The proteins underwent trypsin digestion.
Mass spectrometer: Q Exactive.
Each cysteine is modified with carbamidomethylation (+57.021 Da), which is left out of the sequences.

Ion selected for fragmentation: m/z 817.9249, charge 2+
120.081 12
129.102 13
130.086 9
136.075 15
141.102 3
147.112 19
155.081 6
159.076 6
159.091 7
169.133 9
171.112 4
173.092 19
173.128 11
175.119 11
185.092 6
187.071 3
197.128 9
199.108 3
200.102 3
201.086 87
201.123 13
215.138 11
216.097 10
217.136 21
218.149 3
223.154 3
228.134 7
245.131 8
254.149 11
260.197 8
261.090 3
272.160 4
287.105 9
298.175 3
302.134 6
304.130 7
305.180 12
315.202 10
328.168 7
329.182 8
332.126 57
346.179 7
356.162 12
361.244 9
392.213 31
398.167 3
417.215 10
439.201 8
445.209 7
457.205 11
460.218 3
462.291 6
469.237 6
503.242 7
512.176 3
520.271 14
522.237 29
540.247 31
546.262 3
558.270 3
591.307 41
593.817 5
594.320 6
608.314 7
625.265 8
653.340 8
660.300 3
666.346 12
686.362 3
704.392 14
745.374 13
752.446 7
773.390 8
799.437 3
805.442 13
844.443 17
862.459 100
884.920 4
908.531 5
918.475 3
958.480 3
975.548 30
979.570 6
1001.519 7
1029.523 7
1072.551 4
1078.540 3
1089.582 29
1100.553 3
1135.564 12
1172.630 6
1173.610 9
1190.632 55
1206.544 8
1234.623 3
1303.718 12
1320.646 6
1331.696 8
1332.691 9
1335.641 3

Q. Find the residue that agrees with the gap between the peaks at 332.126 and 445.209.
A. The gap comes to 113.083. The residue that fits is leucine or isoleucine (L/I), residue mass 113.084.

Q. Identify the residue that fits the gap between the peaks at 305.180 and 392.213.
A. The separation is 87.033, consistent with serine (S) at residue mass 87.032.

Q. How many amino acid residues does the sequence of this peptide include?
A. Peptide length = 16 residues.

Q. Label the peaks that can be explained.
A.
y1-H2O 129.102
y1-NH3 130.086
y1 147.112
internal GT 159.076
internal LG 171.112
a2 173.092
internal IT-H2O 197.128
internal AQ 200.102
b2 201.086
internal IT 215.138
internal TN 216.097
internal MI-CO 217.136
internal NL 228.134
internal MI 245.131
internal LGT-H2O 254.149
internal EM 261.090
internal LGT 272.160
a3 304.130
y3 305.180
internal MIT-H2O 328.168
internal ITN 329.182
b3 332.126
internal MIT 346.179
y4 392.213
a4 417.215
b4 445.209
internal MITN 460.218
y5-NH3 503.242
y5 520.271
b5 546.262
y6 591.307
b6 660.300
y7 704.392
b7 773.390
y8 805.442
y9-H2O 844.443
y9 862.459
y10 975.548
y11-NH3 1072.551
y11 1089.582
y12-H2O 1172.630
y12-NH3 1173.610
y12 1190.632
y13 1303.718

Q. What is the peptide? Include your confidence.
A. {"AEMITNLGTIAQSGTK": 0.99}